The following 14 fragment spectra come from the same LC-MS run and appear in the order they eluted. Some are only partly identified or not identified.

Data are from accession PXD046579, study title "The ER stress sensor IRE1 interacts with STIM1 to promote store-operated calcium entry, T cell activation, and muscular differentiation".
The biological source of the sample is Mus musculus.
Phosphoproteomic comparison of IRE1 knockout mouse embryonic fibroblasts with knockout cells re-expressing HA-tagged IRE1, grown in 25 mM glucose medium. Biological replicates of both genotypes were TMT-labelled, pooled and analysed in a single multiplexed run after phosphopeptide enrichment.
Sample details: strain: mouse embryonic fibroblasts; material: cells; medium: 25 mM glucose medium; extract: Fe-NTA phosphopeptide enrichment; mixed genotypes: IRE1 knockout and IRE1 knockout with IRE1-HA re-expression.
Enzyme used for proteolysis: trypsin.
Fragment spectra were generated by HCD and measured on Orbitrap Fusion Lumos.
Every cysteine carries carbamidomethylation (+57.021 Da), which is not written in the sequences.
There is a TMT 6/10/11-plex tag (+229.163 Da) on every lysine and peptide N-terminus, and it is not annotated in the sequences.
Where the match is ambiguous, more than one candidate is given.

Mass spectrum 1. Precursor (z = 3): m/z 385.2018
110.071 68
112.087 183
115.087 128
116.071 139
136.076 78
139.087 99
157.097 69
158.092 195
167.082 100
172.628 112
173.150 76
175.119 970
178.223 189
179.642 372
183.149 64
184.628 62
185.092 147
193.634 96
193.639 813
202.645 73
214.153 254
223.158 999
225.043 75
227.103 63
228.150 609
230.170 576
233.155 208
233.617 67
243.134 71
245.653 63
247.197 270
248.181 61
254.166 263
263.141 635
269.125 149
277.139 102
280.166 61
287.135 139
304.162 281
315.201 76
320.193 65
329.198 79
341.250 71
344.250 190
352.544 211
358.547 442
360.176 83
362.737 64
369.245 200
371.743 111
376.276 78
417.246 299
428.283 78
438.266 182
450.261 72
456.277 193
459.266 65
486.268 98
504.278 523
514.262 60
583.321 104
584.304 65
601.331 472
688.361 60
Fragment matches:
y1 +R 175.12
y2 +E 304.16
y3 +L 417.25
y4 +S 504.28
y5 +P 601.33
b1++ +R 193.64
b2++ +S(+79.97) 277.14
y1-NH3 158.09
y2-NH3 287.14
y4-H2O 486.27
y5-H2O 583.32
y5-NH3 584.30
b2-H3PO4++ 228.15
b4-H3PO4++ 320.19
b4-H2O++ 360.18
precursor-H3PO4+++ 352.54
immonium R-NH3 112.09
cleaved tag 230.17
Putative peptide: RS(+79.97)PSLER - highly likely, 95%
Modifications: phosphorylation on S2 | Calculated mass: 1152.5855 Da | Precursor error: -1.7 ppm

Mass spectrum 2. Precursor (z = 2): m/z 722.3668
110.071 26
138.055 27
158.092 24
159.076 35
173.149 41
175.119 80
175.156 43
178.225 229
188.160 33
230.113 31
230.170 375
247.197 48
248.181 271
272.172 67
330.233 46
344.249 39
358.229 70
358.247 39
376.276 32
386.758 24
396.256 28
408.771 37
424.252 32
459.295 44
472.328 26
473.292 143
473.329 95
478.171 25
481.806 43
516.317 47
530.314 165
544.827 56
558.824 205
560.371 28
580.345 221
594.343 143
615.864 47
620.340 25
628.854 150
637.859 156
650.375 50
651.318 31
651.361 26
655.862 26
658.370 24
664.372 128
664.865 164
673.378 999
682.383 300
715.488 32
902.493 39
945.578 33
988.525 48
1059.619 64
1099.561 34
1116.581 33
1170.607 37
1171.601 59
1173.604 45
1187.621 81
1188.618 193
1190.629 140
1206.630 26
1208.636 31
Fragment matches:
b1 +Q 358.23
b2 +K 715.49
b4 +TE 945.58
b4++ 473.29
b5 +N 1059.62
b5++ 530.31
b6++ +G 558.82
b7++ +A 594.34
y2-H3PO4 159.08
y3-H3PO4 230.11
y8-H3PO4 988.53
b8-H3PO4++ 628.85
a1 330.23
precursor-H3PO4++ 673.38
cleaved tag 230.17
Putative peptide: QKTENGAS(+79.97)A - highly likely, 85%
Modifications: phosphorylation on S8 | Calculated mass: 1442.7172 Da | Precursor error: +1.3 ppm

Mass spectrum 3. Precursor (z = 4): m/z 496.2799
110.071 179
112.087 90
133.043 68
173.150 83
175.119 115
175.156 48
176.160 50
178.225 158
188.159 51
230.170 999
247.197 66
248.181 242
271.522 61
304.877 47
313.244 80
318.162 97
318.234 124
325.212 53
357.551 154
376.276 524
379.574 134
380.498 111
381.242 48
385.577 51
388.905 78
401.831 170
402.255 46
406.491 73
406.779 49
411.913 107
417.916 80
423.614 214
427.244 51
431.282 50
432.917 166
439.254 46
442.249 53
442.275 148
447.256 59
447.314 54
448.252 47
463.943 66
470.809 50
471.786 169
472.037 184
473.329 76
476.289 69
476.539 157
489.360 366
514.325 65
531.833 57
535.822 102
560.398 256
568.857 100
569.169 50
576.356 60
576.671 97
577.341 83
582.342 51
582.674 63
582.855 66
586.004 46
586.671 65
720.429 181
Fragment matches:
y1 +K 376.28
y2 +L 489.36
y3 +A 560.40
y4 +C 720.43
b3-H3PO4++ 406.78
b3-NH3++ 447.26
b4-H3PO4++ 470.81
b5-H3PO4++ 514.33
b6-H3PO4++ 582.86
precursor-H3PO4++++ 471.79
immonium H 110.07
immonium R-NH3 112.09
immonium C(cam) 133.04
cleaved tag 230.17
precursor-H3PO4++++ iso1 472.04
Putative peptide: RKS(+79.97)QSHCALK - almost certain, 98%
Modifications: phosphorylation on S3 | Calculated mass: 1981.0901 Da | Precursor error: +0.2 ppm

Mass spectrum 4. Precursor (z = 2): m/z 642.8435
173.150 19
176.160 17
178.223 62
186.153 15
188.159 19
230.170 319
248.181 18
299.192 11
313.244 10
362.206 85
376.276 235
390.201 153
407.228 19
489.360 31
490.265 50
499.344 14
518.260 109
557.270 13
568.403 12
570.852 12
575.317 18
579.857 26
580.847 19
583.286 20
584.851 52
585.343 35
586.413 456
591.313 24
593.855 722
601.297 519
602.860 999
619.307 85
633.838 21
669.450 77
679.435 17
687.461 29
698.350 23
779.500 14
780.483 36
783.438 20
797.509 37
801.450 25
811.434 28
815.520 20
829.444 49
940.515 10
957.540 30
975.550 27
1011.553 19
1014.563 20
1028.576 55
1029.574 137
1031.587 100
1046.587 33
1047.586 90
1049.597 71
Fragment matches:
y1 +K 376.28
y2 +I 489.36
y3 +P 586.41
b3 +ACG 518.26
y3-H2O 568.40
y4-H3PO4 669.45
b4-H3PO4 601.30
b5-H3PO4 698.35
b6-H3PO4 811.43
a3 490.27
precursor-H3PO4++ 593.86
precursor-H2O++ 633.84
cleaved tag 230.17
Putative peptide: ACGT(+79.97)PIK - less likely, 35%

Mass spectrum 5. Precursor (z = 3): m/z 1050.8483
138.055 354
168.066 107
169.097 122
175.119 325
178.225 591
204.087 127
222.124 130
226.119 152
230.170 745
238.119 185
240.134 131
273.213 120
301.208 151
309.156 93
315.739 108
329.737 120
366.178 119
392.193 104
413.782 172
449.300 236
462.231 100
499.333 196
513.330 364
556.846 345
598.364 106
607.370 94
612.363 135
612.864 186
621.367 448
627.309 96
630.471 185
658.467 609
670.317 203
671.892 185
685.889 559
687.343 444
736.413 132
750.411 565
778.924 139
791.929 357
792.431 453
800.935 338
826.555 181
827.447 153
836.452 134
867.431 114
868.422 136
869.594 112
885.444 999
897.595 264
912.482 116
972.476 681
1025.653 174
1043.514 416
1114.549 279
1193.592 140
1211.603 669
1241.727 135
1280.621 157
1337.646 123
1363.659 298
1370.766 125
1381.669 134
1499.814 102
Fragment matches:
y1 +R 175.12
y4 +SAE 462.23
y6 +PQ 687.34
y8 +PT 885.44
y9 +S 972.48
y10 +A 1043.51
y11 +A 1114.55
y12 +P 1211.60
b1 +A 301.21
b2 +K 658.47
b2++ 329.74
b4 +PA 826.56
b4++ 413.78
b5 +A 897.60
b5++ 449.30
b6 +Q 1025.65
b6++ 513.33
b7++ +S 556.85
b8 +E 1241.73
b8++ 621.37
b9 +E 1370.77
b9++ 685.89
b10 +E 1499.81
b10++ 750.41
b11++ +T 800.94
b12++ +A 836.45
y6-NH3 670.32
y8-H2O 867.43
y8-NH3 868.42
y12-H2O 1193.59
y13-H3PO4 1280.62
y14-H3PO4 1381.67
b8-H2O++ 612.36
b11-H2O++ 791.93
b12-H2O++ 827.45
a1 273.21
a2 630.47
a5 869.59
int(PA) 169.10
int(PQ) 226.12
int(PAA) 240.13
cleaved tag 230.17
b8-H2O++ iso1 612.86
b11-H2O++ iso1 792.43
Putative peptide: AKPAAQSEEETATS(+79.97)PAASPTPQSAER - almost certain, 98%
Modifications: phosphorylation on S14 | Calculated mass: 3149.5284 Da | Precursor error: -1.7 ppm

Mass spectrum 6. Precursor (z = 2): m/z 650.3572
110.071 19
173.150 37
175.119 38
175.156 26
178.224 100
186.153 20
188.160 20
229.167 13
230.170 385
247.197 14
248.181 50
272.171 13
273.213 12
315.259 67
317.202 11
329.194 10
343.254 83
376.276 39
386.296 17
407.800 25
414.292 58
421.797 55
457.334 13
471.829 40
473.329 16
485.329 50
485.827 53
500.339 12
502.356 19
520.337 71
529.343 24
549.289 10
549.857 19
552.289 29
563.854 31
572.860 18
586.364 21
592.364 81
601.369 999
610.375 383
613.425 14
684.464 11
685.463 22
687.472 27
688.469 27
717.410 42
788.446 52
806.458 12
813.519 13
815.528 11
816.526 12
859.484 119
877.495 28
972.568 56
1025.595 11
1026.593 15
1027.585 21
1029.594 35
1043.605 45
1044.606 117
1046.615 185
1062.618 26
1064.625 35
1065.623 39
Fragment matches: nothing assigned
Putative peptide: unknown

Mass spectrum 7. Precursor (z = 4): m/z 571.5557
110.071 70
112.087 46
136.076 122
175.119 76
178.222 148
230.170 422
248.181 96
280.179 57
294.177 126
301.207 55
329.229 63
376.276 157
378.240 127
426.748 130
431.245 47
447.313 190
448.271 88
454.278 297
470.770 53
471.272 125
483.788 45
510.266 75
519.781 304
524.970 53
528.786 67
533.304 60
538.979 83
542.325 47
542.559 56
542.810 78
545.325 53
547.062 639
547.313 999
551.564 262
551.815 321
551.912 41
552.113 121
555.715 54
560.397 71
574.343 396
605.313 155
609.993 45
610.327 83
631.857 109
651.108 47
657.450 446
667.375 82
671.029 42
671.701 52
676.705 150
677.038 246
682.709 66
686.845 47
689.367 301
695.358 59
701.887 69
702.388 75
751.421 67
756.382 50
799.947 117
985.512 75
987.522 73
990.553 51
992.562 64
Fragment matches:
y1 +K 376.28
y2 +A 447.31
y3 +L 560.40
y4 +P 657.45
y4++ 329.23
y8++ 574.34
y9++ +D 631.86
y10++ +A 667.38
b2 +SN 431.25
b3++ +R 294.18
y11-H3PO4++ 701.89
y12-H3PO4++ 751.42
y13-H3PO4++ 799.95
b6-H3PO4++ 426.75
b8-H3PO4++ 519.78
b10-H3PO4++ 605.31
b11-H3PO4++ 686.85
precursor-H3PO4++++ 547.06
immonium R-NH3 112.09
immonium Y 136.08
cleaved tag 230.17
precursor-H3PO4++++ iso1 547.31
y11-H3PO4++ iso1 702.39
Putative peptide: SNRPVS(+79.97)ADGNYRPLAK - almost certain, 99%
Modifications: phosphorylation on S6 | Calculated mass: 2282.1938 Da | Precursor error: -0.1 ppm

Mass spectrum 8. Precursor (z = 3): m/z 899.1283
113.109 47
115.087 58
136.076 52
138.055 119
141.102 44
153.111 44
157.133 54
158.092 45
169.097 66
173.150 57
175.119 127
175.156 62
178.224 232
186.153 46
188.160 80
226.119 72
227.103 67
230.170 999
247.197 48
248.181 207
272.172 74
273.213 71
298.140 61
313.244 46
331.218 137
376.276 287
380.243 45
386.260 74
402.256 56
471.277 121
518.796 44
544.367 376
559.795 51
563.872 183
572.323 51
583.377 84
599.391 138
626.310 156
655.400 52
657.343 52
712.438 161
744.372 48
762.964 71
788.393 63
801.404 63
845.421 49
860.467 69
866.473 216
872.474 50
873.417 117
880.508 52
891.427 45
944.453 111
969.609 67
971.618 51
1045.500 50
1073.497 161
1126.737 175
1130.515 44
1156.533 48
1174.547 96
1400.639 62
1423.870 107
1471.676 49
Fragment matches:
y1 +K 376.28
y3 +PA 544.37
y6 +PKQ 1126.74
y6++ 563.87
y7++ +A 599.39
y9 +PE 1423.87
y9++ 712.44
y10++ +T 762.96
b1 +T 331.22
b2 +A 402.26
y4-NH3 655.40
b3-H3PO4 471.28
b5-H3PO4 657.34
b6-H3PO4 744.37
b7-H3PO4 873.42
b8-H3PO4 944.45
b9-H3PO4 1073.50
b10-H3PO4 1174.55
b12-H3PO4 1400.64
b13-H3PO4 1471.68
precursor-H3PO4+++ 866.47
int(AP-CO) 141.10
int(AP) 169.10
int(QP) 226.12
int(PE) 227.10
int(PEA) 298.14
int(PKQ) 583.38
int(PEAPKQ) 880.51
cleaved tag 230.17
Putative peptide: TAS(+79.97)EGSEAETPEAPKQPAK - highly likely, 95%
Modifications: phosphorylation on S3 | Calculated mass: 2694.3722 Da | Precursor error: -3.4 ppm

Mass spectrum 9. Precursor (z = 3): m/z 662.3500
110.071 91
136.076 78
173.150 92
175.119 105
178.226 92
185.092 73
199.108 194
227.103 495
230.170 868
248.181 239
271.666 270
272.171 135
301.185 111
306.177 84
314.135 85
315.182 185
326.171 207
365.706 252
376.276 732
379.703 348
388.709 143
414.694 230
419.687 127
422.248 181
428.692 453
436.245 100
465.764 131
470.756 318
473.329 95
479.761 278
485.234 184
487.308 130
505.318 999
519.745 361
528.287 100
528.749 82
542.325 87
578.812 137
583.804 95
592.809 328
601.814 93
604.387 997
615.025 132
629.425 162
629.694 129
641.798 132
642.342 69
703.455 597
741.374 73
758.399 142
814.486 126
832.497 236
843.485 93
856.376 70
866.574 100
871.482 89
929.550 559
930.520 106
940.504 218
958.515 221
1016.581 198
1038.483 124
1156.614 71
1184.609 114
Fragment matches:
y1 +K 376.28
y2 +E 505.32
y3 +V 604.39
y4 +V 703.46
y5 +E 832.50
y6 +P 929.55
y7 +S 1016.58
b5 856.38
b5++ 428.69
b6++ +L 485.23
b7++ +S 528.75
b9++ +PE 641.80
y2-H2O 487.31
y5-H2O 814.49
b3-H3PO4 542.33
b3-H3PO4++ 271.67
b4-H3PO4++ 315.18
b5-H3PO4 758.40
b5-H3PO4++ 379.70
b5-H2O++ 419.69
b6-H3PO4 871.48
b6-H3PO4++ 436.25
b7-H3PO4 958.52
b7-H2O 1038.48
b7-H3PO4++ 479.76
b7-H2O++ 519.75
b8-H3PO4++ 528.29
b9-H3PO4 1184.61
b9-H3PO4++ 592.81
b10-H3PO4++ 642.34
precursor-H3PO4+++ 629.69
int(SP) 185.09
int(PE-CO) 199.11
int(PE) 227.10
int(SPE) 314.14
int(PEV) 326.17
cleaved tag 230.17
Putative peptide: RSS(+79.97)SELSPEVVEK - more likely than not, 70%; else RS(+79.97)SSELSPEVVEK - less likely, 25%

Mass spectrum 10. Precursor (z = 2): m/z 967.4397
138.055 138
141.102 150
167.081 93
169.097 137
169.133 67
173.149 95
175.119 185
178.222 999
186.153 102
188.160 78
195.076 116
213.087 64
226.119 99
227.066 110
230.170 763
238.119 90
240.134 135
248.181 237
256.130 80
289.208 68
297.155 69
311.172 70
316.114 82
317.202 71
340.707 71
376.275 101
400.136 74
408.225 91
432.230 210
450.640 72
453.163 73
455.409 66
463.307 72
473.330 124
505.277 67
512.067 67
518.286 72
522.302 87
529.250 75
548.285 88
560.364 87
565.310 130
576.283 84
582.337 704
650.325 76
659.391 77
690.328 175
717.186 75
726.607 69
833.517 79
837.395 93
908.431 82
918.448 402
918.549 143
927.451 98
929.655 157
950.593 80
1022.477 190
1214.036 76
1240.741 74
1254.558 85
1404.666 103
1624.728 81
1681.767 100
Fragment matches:
y1 +R 175.12
y5 582.34
b1 +S 317.20
b2 +D 432.23
b4 +GS 576.28
b5 +N 690.33
b6 +F 837.40
b7 +A 908.43
b8 +N 1022.48
y5-NH3 565.31
y13-H3PO4 1404.67
b10-H3PO4 1254.56
a1 289.21
a4 548.29
precursor-H3PO4++ 918.45
int(PVN) 311.17
int(PPVN) 408.23
cleaved tag 230.17
Putative peptide: SDGSNFANYS(+79.97)PPVNR - almost certain, 99%
Modifications: phosphorylation on S10 | Calculated mass: 1932.8570 Da | Precursor error: +4.0 ppm

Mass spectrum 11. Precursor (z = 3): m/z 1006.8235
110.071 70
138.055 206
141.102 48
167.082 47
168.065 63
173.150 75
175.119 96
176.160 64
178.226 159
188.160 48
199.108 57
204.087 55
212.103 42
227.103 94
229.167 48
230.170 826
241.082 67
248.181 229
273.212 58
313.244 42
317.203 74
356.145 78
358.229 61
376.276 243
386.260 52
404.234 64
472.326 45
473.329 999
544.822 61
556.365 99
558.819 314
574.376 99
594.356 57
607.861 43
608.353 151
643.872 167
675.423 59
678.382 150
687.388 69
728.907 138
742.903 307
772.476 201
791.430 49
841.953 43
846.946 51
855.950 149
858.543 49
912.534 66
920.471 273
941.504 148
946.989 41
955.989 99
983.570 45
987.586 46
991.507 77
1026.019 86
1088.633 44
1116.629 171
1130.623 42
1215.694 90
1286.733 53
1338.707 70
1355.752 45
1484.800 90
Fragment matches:
y1 +K 376.28
y2 +P 473.33
y3 +T 574.38
y4 +T 675.42
y5 +P 772.48
b1 +S 317.20
b2 +S 404.23
b4 +PK 858.54
b5 +E 987.59
b6 +E 1116.63
b6++ 558.82
b7 +V 1215.69
b7++ 608.35
b8 +A 1286.73
b8++ 643.87
y3-H2O 556.37
y7-H3PO4 912.53
y8-H3PO4 983.57
y11-H3PO4 1338.71
b9-H3PO4 1355.75
b9-H3PO4++ 678.38
b10-H3PO4 1484.80
b10-H3PO4++ 742.90
b11-H3PO4++ 791.43
b12-H3PO4++ 855.95
b13-H3PO4++ 920.47
b14-H3PO4++ 955.99
b15-H3PO4++ 991.51
a6 1088.63
int(PT) 199.11
int(EP) 227.10
int(EPE) 356.15
cleaved tag 230.17
Putative peptide: SSPKEEVAS(+79.97)EPEEAAS(+79.97)PTTPK - almost certain, 99%
Modifications: phosphorylation on S9 and phosphorylation on S16 | Calculated mass: 3017.4492 Da | Precursor error: -0.2 ppm

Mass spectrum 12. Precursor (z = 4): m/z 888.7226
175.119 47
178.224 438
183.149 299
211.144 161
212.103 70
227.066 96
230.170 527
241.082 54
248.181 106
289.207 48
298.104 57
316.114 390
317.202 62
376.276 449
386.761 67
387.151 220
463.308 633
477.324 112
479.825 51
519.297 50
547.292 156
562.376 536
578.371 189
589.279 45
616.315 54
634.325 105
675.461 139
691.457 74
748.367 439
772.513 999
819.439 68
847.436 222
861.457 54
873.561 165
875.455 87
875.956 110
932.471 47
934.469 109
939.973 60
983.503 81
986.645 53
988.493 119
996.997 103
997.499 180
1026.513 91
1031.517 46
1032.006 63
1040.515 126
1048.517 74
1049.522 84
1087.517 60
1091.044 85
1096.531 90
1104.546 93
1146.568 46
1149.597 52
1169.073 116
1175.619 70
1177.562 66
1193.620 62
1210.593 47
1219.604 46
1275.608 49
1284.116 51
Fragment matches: nothing assigned
Putative peptide: no reliable match

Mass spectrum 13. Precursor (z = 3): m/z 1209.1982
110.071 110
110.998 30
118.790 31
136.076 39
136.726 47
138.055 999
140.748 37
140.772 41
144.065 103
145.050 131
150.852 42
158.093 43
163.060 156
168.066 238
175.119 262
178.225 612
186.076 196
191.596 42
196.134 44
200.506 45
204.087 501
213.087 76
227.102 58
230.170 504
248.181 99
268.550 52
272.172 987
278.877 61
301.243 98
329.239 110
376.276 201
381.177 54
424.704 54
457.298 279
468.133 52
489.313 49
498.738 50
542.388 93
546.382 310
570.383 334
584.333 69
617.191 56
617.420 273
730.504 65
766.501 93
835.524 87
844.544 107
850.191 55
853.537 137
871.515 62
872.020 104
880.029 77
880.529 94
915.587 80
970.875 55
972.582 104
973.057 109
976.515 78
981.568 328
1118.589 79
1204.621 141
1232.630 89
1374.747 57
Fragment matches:
y1 +R 175.12
y2 +P 272.17
b1 +V 329.24
b2 +Q 457.30
b3 +I 570.38
b5 +PV 766.50
b6 +S 853.54
y1-NH3 158.09
b6-H2O 835.52
b7-H2O 972.58
a1 301.24
a3 542.39
immonium H 110.07
immonium Y 136.08
cleaved tag 230.17
Putative peptide: VQIPVSHPDPEPVSDNEDDSY(+79.97)DEEVHDPR - about even, 55%; else VQIPVSHPDPEPVSDNEDDS(+79.97)YDEEVHDPR - less likely, 15%; else VQIPVSHPDPEPVS(+79.97)DNEDDSYDEEVHDPR - less likely, 15%

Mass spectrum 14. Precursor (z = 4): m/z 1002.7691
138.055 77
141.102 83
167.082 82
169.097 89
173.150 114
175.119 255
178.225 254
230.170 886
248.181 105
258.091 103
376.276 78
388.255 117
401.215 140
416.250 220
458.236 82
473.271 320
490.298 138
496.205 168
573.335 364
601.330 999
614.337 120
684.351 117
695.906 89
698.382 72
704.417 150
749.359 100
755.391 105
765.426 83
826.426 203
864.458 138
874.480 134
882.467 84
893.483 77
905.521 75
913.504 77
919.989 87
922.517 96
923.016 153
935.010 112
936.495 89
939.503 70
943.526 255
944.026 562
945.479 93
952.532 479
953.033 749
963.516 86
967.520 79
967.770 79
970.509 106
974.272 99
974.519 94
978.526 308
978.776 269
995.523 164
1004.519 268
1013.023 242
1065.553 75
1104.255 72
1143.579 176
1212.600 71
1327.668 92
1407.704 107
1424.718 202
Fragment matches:
y1 +R 175.12
y3 +PE 401.22
y5 +GR 614.34
y10++ 704.42
b1 +W 416.25
b2 +G 473.27
b3 +Q 601.33
b4 +P 698.38
b6 +PS 882.47
b12++ 765.43
b15++ +PPD 919.99
b17++ +AD 1013.02
y8-NH3 936.50
y10-NH3++ 695.91
y15-H3PO4++ 943.53
y23-NH3++ 1407.70
b6-H2O 864.46
b17-NH3++ 1004.52
a1 388.26
a3 573.34
int(PPDAD) 496.21
cleaved tag 230.17
y15-H3PO4++ iso1 944.03
Putative peptide: WGQPPSPTPVPRPPDADPNTPS(+79.97)PKPLEGRPER - more likely than not, 75%; else WGQPPSPTPVPRPPDADPNT(+79.97)PSPKPLEGRPER - less likely, 10%